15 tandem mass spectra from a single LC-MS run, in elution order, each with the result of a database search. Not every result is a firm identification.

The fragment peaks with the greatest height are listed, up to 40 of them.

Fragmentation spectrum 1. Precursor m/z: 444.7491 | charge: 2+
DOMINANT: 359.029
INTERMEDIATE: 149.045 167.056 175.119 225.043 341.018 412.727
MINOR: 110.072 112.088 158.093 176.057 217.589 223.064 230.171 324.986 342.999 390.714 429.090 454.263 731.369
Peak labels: nothing assigned
Peptide matches: not identified
Observed mass: 887.484 Da

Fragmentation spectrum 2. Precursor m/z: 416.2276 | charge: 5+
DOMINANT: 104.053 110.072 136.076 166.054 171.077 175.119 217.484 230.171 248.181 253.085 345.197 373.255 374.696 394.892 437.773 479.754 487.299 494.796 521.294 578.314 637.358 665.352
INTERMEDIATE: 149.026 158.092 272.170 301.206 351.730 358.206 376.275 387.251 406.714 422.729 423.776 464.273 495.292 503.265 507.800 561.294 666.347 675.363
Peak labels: nothing assigned
Peptide matches: none found
Observed mass: 2076.102 Da

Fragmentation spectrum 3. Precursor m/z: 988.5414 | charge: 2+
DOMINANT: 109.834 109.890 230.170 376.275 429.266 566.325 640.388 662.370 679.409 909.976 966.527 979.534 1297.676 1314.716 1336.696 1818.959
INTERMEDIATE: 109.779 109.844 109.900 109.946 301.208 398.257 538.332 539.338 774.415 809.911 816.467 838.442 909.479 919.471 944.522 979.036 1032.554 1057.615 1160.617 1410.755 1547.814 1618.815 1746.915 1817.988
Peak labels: nothing assigned
Peptide matches: not identified
Observed mass: 1975.068 Da

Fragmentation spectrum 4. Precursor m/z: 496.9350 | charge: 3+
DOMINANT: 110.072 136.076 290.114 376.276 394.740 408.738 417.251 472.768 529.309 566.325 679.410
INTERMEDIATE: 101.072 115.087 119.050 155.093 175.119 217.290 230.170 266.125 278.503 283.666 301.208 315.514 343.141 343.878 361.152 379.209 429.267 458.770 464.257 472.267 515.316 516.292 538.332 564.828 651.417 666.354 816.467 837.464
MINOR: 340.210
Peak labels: nothing assigned
Peptide matches: unknown
Observed mass: 1487.783 Da

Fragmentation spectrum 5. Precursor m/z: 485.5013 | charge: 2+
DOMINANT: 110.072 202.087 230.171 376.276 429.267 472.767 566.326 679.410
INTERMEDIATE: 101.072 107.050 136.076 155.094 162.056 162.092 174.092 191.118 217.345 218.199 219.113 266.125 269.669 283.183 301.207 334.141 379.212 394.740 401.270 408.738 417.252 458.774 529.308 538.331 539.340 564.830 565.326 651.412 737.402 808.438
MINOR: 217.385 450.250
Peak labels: nothing assigned
Peptide matches: none found
Observed mass: 968.988 Da

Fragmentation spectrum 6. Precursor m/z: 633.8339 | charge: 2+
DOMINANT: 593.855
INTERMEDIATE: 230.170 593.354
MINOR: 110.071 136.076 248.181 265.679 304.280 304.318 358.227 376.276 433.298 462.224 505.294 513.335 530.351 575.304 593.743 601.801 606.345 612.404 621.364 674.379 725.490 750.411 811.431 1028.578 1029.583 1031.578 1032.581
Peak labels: nothing assigned
Peptide matches: not identified
Observed mass: 1265.653 Da

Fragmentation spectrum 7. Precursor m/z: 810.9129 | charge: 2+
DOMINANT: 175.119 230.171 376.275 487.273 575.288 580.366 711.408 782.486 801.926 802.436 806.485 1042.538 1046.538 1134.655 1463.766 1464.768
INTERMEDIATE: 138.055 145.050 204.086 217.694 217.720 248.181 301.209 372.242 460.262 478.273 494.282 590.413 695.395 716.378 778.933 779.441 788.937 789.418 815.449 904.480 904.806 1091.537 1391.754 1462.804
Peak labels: nothing assigned
Peptide matches: unassigned
Observed mass: 1619.811 Da

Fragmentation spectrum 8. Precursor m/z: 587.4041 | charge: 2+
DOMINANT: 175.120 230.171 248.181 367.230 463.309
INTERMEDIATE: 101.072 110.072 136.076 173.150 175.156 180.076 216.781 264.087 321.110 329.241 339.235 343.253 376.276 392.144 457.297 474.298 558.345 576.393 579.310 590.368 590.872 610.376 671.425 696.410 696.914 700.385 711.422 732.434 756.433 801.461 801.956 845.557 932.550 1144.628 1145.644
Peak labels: 376.276 = y_1; 463.309 = y_2; 845.557 = y_6; 329.241 = b_1; 230.171 = whole tag
Peptide matches:
- [+229.1629]-VLVVASK[+229.1629] (confidence 35%)
Observed mass: 1172.794 Da

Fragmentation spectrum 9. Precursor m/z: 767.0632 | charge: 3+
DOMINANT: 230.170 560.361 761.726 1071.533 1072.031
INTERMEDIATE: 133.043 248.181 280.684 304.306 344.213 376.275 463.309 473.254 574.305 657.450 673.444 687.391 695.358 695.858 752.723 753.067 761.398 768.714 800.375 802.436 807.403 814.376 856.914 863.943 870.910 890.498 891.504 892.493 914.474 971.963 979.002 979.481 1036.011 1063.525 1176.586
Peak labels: nothing assigned
Peptide matches: no peptide assigned
Observed mass: 2298.168 Da

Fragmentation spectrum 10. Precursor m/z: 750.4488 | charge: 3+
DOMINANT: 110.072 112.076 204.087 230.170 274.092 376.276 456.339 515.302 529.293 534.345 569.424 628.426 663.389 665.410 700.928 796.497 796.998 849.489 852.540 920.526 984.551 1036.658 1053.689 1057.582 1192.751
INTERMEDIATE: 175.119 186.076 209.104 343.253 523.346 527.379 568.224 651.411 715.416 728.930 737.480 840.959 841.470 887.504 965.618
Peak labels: 376.276 = y_1; 1036.658 = y_5; 1192.751 = y_6; 343.253 = b_1; 1057.582 = b_7; 230.170 = whole tag
Peptide matches:
- [+229.1629]-LETLLEERESK[+229.1629]SK[+229.1629] (confidence 35%)
Observed mass: 2248.325 Da

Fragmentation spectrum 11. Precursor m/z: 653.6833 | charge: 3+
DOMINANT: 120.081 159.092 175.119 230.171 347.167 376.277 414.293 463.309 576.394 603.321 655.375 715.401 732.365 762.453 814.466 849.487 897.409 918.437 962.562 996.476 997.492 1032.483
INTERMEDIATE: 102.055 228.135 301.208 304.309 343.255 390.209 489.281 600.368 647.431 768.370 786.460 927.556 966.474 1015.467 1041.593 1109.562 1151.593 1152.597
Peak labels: nothing assigned
Peptide matches: unknown
Observed mass: 1958.028 Da

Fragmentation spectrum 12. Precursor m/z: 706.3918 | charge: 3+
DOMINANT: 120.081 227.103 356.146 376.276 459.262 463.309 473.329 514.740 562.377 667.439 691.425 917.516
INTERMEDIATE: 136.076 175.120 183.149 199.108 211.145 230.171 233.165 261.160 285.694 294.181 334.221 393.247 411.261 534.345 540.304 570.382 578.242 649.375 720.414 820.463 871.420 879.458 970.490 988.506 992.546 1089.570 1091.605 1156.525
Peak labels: nothing assigned
Peptide matches: none found
Observed mass: 2116.154 Da

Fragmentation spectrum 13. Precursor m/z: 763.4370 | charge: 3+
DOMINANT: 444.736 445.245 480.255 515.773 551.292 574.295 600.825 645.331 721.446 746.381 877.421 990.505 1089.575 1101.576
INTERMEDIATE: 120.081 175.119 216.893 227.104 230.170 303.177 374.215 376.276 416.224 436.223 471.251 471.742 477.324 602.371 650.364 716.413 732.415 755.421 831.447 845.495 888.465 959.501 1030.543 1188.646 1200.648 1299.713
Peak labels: 376.276 = y_1; 477.324 = y_2; 721.446 = y_4; 732.415 = b_4; 845.495 = b_5; 120.081 = immonium F; 230.170 = whole tag
Peptide matches:
- [+229.1629]-LYPELPSQPELAPFTK[+229.1629] (confidence 70%)
Observed mass: 2287.289 Da

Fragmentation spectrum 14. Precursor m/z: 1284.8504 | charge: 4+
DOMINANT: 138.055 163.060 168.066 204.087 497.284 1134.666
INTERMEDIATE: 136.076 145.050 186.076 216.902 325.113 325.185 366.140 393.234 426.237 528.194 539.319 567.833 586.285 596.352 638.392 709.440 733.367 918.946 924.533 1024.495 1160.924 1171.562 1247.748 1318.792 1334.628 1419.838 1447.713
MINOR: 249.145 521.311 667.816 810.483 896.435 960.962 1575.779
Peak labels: nothing assigned
Peptide matches: none found
Observed mass: 5135.372 Da

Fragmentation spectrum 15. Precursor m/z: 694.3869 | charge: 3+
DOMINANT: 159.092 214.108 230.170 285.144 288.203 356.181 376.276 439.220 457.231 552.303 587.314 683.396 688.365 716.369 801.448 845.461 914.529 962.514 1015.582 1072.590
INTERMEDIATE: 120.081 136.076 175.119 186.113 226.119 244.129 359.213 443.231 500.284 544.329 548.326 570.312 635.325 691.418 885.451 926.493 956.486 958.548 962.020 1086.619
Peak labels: nothing assigned
Peptide matches: no peptide assigned
Observed mass: 2080.139 Da

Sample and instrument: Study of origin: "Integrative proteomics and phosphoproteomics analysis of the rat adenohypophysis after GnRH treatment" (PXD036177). Biological source: Rattus norvegicus. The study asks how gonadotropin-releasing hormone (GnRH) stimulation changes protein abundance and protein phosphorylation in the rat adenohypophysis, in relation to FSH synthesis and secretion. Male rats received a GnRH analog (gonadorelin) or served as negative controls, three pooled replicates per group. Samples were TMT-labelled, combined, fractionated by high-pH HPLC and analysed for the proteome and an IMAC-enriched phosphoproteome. The sample: material: adenohypophysis; multiplexed conditions: negative control and GnRH (gonadorelin) treated. Digestion was done with trypsin. How were the spectra acquired? On Q Exactive HF, using HCD.